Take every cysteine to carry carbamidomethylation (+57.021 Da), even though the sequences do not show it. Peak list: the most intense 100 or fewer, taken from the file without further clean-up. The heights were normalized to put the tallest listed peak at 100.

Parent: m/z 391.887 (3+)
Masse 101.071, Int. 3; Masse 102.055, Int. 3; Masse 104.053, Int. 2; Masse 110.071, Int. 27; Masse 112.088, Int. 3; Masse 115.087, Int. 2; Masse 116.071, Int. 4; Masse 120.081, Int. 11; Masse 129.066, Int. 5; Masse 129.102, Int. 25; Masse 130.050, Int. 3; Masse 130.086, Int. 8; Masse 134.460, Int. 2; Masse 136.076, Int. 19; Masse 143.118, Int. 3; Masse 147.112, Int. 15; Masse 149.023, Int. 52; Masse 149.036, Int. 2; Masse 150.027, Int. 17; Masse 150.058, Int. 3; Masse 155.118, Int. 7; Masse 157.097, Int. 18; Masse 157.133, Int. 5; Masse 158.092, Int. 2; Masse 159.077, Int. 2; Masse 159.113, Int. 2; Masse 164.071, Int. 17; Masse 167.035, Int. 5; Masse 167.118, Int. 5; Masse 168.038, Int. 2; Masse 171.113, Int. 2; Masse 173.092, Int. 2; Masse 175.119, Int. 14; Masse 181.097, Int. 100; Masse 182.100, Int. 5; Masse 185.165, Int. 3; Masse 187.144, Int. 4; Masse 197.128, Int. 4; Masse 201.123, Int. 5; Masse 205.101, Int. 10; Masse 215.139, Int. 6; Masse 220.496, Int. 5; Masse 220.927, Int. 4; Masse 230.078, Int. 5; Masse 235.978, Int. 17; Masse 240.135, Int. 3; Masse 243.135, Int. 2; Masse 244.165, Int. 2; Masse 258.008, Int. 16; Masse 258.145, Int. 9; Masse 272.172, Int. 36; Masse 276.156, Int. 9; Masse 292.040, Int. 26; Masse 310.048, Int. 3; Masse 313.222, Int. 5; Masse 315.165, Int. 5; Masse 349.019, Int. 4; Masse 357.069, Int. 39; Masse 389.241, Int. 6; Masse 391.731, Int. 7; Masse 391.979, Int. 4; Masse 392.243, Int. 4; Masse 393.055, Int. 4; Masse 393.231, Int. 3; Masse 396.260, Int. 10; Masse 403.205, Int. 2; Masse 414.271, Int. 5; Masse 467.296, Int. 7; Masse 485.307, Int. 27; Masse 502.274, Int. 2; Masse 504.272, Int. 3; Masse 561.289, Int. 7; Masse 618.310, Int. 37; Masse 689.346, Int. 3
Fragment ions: 147.112 y1, 276.156 y2, 389.241 y3, 504.272 y4, 561.289 y5, 618.310 y6, 689.346 y7, 313.222 b3, 414.271 b4, 485.307 b5, 129.102 y1-H2O, 130.086 y1-NH3, 258.145 y2-H2O, 396.260 b4-H2O, 467.296 b5-H2O, 230.078 internal GGD, 102.055 imm(E)
Rank 1: KALTAAGGDIEK
ID confidence: 0.99
Other contenders: none in contention
Modifications: none
Matched intensity: 24%
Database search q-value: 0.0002
Measured neutral mass: 1172.639 Da

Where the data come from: The proteins were cleaved with trypsin. The instrument was Orbitrap Fusion. Where isotope peaks gave a fragment's charge, it was converted to its singly charged m/z.